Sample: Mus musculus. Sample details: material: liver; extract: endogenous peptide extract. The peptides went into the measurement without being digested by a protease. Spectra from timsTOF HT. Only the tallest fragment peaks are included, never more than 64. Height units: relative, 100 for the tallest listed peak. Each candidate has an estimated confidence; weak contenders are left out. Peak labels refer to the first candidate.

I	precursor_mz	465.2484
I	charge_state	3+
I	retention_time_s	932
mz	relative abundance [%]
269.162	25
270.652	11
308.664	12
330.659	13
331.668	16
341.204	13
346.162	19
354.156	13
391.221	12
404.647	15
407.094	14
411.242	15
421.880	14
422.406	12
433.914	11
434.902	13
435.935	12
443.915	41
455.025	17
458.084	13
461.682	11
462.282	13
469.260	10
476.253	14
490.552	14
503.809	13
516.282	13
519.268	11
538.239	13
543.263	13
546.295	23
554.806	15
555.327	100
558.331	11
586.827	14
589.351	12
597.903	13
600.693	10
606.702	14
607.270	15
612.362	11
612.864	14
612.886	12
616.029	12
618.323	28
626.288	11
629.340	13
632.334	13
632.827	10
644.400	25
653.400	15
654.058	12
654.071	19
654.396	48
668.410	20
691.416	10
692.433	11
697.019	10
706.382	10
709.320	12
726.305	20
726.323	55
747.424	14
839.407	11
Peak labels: [(269.162, "y2"), (555.327, "y5"), (668.410, "y6"), (538.239, "b4"), (726.323, "b6"), (839.407, "b7"), (607.270, "b5-18"), (443.915, "precursor-64^3")]
Candidate: M(+15.99)SRFSTLSKAHL
Assignment confidence: 90%
Modified residues: oxidation on M1; Molecular formula: C60H100N18O18S; Theoretical neutral mass: 1392.7184 Da; Error: +3.6 ppm; Explained intensity: 26%; Source protein: Peroxisomal sarcosine oxidase (Pipox, Q9D826); Location: 379-390; Precursor neutral mass: 1392.723 Da; Order taken from the database: M1-F4, S5-T6, S8-A10, H11-L12